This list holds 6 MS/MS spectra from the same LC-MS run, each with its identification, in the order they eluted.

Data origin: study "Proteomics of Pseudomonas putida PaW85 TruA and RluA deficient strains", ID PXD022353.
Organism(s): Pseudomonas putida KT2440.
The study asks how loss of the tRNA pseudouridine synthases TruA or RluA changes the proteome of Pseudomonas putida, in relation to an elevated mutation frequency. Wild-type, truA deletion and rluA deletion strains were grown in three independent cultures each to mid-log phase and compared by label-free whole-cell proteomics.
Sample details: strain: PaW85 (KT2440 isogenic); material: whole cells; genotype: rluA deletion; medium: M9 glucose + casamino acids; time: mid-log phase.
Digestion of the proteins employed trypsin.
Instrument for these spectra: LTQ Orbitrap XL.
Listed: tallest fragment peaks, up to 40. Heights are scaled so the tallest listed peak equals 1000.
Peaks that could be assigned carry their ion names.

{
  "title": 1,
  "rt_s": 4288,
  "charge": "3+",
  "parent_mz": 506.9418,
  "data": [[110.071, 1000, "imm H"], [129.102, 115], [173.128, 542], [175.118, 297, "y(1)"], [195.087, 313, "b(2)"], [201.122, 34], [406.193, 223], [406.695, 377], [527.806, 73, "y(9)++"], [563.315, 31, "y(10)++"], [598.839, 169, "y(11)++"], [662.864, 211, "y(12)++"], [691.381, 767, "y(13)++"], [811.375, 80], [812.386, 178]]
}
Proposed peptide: HGQAAPIEALRAER
Certainty: 0.90
Other possibilities: n/a
PTMs: none; Error: -1.8 ppm; Observed mass: 1517.804 Da

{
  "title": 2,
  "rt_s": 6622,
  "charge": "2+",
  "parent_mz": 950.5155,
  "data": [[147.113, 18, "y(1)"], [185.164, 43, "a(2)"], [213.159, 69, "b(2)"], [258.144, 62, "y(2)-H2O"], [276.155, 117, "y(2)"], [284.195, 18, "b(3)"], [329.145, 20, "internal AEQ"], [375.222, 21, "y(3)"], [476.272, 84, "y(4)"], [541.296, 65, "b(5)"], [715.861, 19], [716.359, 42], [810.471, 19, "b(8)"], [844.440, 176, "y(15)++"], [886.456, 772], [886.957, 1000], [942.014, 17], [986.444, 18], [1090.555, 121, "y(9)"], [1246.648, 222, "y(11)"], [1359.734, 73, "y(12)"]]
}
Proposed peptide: IVAEQLGVKEEEVTVEK
Certainty: 0.99
Other possibilities: n/a
PTMs: none; Error: -1.9 ppm; Observed mass: 1899.016 Da

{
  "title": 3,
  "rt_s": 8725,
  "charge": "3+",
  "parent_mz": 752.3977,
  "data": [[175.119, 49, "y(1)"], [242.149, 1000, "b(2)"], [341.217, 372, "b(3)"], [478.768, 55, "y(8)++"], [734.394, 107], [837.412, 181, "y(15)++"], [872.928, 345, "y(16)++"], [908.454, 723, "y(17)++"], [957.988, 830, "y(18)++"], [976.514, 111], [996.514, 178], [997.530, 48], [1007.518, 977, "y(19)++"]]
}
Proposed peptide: LQVVAASEVVGMDERPSQALR
Certainty: 0.90
Other possibilities: n/a
PTMs: none; Error: -1.2 ppm; Observed mass: 2254.171 Da

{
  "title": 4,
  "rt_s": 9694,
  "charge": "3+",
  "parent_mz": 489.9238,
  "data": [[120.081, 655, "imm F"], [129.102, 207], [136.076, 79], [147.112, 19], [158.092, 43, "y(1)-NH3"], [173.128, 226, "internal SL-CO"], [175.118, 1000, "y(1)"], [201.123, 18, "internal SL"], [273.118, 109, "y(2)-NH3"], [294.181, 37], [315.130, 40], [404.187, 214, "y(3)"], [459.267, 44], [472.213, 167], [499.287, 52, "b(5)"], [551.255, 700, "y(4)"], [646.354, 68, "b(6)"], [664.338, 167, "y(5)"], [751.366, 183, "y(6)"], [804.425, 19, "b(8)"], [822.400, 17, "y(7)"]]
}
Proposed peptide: AAKEVFASLFNDR
Certainty: 0.99
Other possibilities: n/a
PTMs: none; Error: -1.5 ppm; Observed mass: 1466.750 Da

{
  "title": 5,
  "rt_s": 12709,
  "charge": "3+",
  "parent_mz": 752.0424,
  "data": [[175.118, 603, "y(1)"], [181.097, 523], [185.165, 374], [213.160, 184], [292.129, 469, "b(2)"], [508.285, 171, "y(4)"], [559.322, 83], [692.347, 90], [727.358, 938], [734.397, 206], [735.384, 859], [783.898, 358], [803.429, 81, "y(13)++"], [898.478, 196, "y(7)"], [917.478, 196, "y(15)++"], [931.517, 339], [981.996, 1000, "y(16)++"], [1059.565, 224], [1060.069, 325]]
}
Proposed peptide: YQEDLDITHQLFKDFVSR
Certainty: 0.90
Other possibilities: n/a
PTMs: none; Error: -0.5 ppm; Observed mass: 2253.105 Da

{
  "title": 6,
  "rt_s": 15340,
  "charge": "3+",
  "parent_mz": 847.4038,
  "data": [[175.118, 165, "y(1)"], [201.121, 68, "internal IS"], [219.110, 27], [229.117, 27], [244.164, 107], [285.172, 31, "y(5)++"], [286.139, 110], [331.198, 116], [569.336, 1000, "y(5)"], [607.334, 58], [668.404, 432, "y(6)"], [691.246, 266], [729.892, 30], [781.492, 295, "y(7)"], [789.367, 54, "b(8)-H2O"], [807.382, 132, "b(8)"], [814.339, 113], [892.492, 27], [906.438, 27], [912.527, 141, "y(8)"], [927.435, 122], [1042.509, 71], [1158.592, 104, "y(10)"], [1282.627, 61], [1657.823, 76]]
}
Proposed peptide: STSGDFLVPDSFEDMMIVPISPR
Certainty: 0.90
Other possibilities: n/a
PTMs: none; Error: -3.1 ppm; Observed mass: 2539.190 Da